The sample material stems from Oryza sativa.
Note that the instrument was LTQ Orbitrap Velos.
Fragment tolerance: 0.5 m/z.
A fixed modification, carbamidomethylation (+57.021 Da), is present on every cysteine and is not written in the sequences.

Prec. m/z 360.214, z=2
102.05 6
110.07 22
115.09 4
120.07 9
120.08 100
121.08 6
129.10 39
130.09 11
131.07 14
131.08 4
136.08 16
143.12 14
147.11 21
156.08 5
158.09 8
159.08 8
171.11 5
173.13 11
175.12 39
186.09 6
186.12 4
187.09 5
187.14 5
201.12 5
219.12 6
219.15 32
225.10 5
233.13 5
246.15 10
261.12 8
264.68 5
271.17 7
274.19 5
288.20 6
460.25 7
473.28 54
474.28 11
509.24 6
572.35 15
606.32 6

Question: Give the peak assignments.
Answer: 147.11 y1, 473.28 y5, 572.35 y6, 460.25 b5, 129.10 y1-H2O, 120.08 a1, 219.15 a2, 474.28 y5 M+1

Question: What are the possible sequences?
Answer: M[Oxidation]VGGVLK 98%